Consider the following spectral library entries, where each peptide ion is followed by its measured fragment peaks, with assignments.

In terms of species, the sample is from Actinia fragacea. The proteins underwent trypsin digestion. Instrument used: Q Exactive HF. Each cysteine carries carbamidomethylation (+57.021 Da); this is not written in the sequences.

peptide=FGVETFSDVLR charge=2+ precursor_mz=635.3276
  1233.135 / 8%
  1159.665 / 9%
  1123.569 / 9%
  1122.582 / 28% y10
  1045.618 / 8%
  1043.477 / 7%
  983.010 / 6%
  974.570 / 11%
  966.486 / 77% y8
  963.564 / 7%
  948.476 / 20% y8-H2O
  908.309 / 7%
  903.529 / 14%
  837.444 / 100% y7
  833.444 / 10%
  827.506 / 16%
  819.435 / 7% y7-H2O
  739.298 / 10%
  736.394 / 41% y6
  685.398 / 20%
  615.353 / 11%
  589.329 / 43% y5
  580.332 / 7%
  505.742 / 8%
  487.260 / 11%
  456.122 / 7%
  423.168 / 8%
  396.220 / 6%
  387.270 / 22% y3
  332.159 / 8%
  325.185 / 9%
  304.164 / 17% b3
  260.105 / 17%
  259.143 / 8%
  249.159 / 6%
  247.144 / 9%
  232.141 / 7%
  229.118 / 15% internal-VE
  223.107 / 12%
  219.149 / 7%
  205.097 / 49% b2
  201.123 / 19% internal-VE-CO
  200.351 / 7%
  197.127 / 11%
  187.143 / 9%
  183.149 / 9%
  183.112 / 6%
  177.112 / 7%
  177.102 / 10% a2
  175.118 / 23% y1
  157.097 / 7% internal-GV
  147.112 / 7%
  136.075 / 34%
  133.086 / 31%
  133.043 / 11%
  130.065 / 7%
  129.102 / 19% internal-GV-CO
  120.081 / 84% Imm-F
  117.102 / 13%
  112.581 / 6%
  110.071 / 8%
  104.053 / 9%
  102.055 / 7% Imm-E
  101.071 / 9%
Assignment confidence: confident, 99%

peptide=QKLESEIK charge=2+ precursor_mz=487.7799
  875.399 / 6%
  847.435 / 13%
  810.433 / 13% b7-H2O
  748.356 / 18%
  746.355 / 13%
  734.354 / 15%
  731.366 / 7%
  718.396 / 56% y6
  697.349 / 22% b6-H2O
  690.316 / 7%
  680.324 / 5%
  661.324 / 6%
  647.287 / 16%
  618.281 / 5%
  605.312 / 25% y5
  587.302 / 8% y5-H2O
  503.255 / 4%
  484.225 / 15%
  482.258 / 6% b4-NH3
  479.268 / 64% parent-NH3(2+)
  478.773 / 76% parent-H2O(2+)
  476.270 / 22% y4
  459.207 / 12% internal-LESE
  441.197 / 4%
  438.201 / 6%
  429.197 / 5%
  423.748 / 4% y7(2+)
  387.186 / 4%
  373.682 / 5%
  353.217 / 14% b3-NH3
  351.166 / 5%
  347.166 / 18%
  346.124 / 5% internal-ESE
  335.206 / 7%
  330.165 / 5% internal-LES
  328.186 / 4%
  324.148 / 7%
  276.154 / 5%
  260.196 / 38% y2
  258.144 / 7%
  256.143 / 4%
  243.133 / 6% internal-LE
  242.616 / 10%
  242.185 / 5% y2-H2O
  240.134 / 33% b2-NH3
  239.150 / 25% b2-H2O
  232.140 / 19%
  229.118 / 28%
  222.123 / 9%
  217.082 / 5% internal-ES
  201.123 / 19%
  200.139 / 14%
  197.164 / 5%
  183.112 / 6%
  175.119 / 10%
  147.113 / 48% y1
  136.076 / 7%
  132.077 / 5%
  130.086 / 26% y1-NH3
  129.102 / 100% y1-H2O
  110.071 / 8%
  102.055 / 7% Imm-E
  101.107 / 4% Imm-K
  101.071 / 8% a1
Assignment confidence: confident, 99%

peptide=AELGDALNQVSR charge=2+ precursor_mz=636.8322
  1072.572 / 44% y10
  1055.542 / 4% y10-NH3
  1046.533 / 18%
  978.466 / 9%
  975.496 / 19%
  959.487 / 100% y9
  942.459 / 6% y9-NH3
  913.501 / 4%
  902.464 / 28% y8
  862.412 / 21%
  818.433 / 4%
  800.424 / 4%
  787.439 / 50% y7
  761.364 / 8%
  716.402 / 42% y6
  713.428 / 6%
  662.296 / 13%
  641.301 / 6%
  632.339 / 20%
  615.361 / 4%
  613.306 / 5%
  603.318 / 49% y5
  591.259 / 4%
  586.294 / 4% y5-NH3
  528.218 / 7%
  524.244 / 5%
  489.275 / 14% y4
  468.206 / 8% b5-H2O
  397.170 / 5%
  391.234 / 8%
  361.218 / 10% y3
  357.175 / 7% internal-LGDA
  329.178 / 7%
  314.170 / 5% b3
  299.170 / 22% internal-ALN
  295.164 / 4%
  286.139 / 20% internal-LGD
  282.144 / 5%
  262.150 / 18% y2
  262.085 / 5%
  244.092 / 4% internal-GDA
  233.131 / 4%
  228.134 / 30% internal-LN
  215.139 / 9%
  211.107 / 4%
  201.086 / 87% b2
  200.139 / 36% internal-LN-CO
  197.128 / 4%
  187.144 / 5%
  185.128 / 5% internal-AL
  183.112 / 6%
  182.081 / 10%
  175.118 / 12% y1
  173.092 / 49% a2
  171.112 / 7% internal-LG
  165.054 / 7%
  155.081 / 10%
  147.113 / 8%
  136.075 / 12%
  133.043 / 10%
  129.102 / 11%
  120.081 / 9%
  110.071 / 4%
  102.055 / 11% Imm-E
Assignment confidence: confident, 99%

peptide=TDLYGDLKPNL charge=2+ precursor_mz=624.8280
  1032.565 / 6% y9
  966.571 / 9%
  921.402 / 7%
  919.484 / 23% y8
  905.523 / 5%
  889.478 / 5%
  756.424 / 42% y7
  699.400 / 7% y6
  584.373 / 16% y5
  577.297 / 11%
  559.285 / 6% b10(2+)
  532.315 / 8%
  483.790 / 15%
  471.291 / 13% y4
  449.202 / 23% internal-DLYG
  447.222 / 5%
  421.206 / 22%
  414.236 / 6% internal-GDLK
  396.223 / 11%
  343.197 / 53% y3
  336.118 / 37% internal-YGD
  330.165 / 49% b3
  325.187 / 5% y3-H2O
  312.155 / 8% b3-H2O
  303.789 / 9%
  302.170 / 9% a3
  286.139 / 5% internal-GDL
  284.159 / 12%
  277.153 / 8%
  258.144 / 6%
  255.144 / 6%
  249.159 / 21%
  242.186 / 16%
  229.118 / 12% y2-NH3
  226.118 / 5%
  217.081 / 85% b2
  215.139 / 11%
  212.103 / 11%
  207.112 / 7%
  201.123 / 17%
  199.180 / 6%
  189.087 / 24% a2
  187.144 / 9%
  187.108 / 7%
  187.070 / 6%
  185.165 / 8%
  185.129 / 6%
  175.118 / 12%
  173.128 / 7%
  171.076 / 21%
  159.113 / 5%
  159.091 / 10%
  157.133 / 9%
  147.112 / 13%
  145.097 / 5%
  140.143 / 6%
  136.075 / 51% Imm-Y
  133.043 / 9%
  130.086 / 7%
  129.102 / 100%
  129.066 / 7%
  120.081 / 35%
  102.055 / 6%
  101.071 / 9%
Assignment confidence: confident, 99%

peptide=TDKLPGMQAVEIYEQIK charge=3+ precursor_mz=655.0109
  1855.249 / 10%
  1321.186 / 10%
  1092.590 / 24% y9
  1021.548 / 32% y8
  942.466 / 37% b9
  938.365 / 11%
  922.484 / 84% y7
  904.474 / 16% y7-H2O
  899.924 / 15%
  868.931 / 10%
  855.410 / 11%
  842.884 / 10%
  829.389 / 16%
  793.444 / 47% y6
  762.706 / 11%
  760.058 / 10%
  743.371 / 17% b7
  680.359 / 63% y5
  661.365 / 11%
  612.330 / 14% b6
  566.306 / 9%
  534.256 / 11% internal-IYEQ
  522.218 / 10%
  517.297 / 15% y4
  485.216 / 18% internal-PGMQA
  471.738 / 20% b9(2+)
  458.261 / 29% b4
  453.231 / 8% y7-NH3(2+)
  442.252 / 9%
  436.219 / 28% b8(2+)
  432.337 / 9%
  421.170 / 23% internal-YEQ
  414.178 / 12% internal-PGMQ
  399.224 / 9%
  388.254 / 20% y3
  370.245 / 10% y3-H2O
  334.191 / 11%
  275.147 / 9%
  272.123 / 11%
  260.195 / 11% y2
  260.139 / 17%
  258.145 / 11%
  249.159 / 12%
  248.136 / 9%
  236.255 / 8%
  230.114 / 13%
  229.117 / 11% internal-VE
  228.134 / 16%
  217.081 / 16% b2
  216.097 / 18%
  201.123 / 18% internal-VE-CO
  200.139 / 16%
  189.086 / 13% a2
  159.092 / 15%
  147.112 / 40% y1
  136.075 / 100% Imm-Y
  130.308 / 9%
  130.086 / 15% y1-NH3
  130.065 / 14%
  129.102 / 46% y1-H2O
  129.066 / 17%
  120.081 / 41%
  104.053 / 11% Imm-M
  101.071 / 34% Imm-Q
Assignment confidence: confident, 99%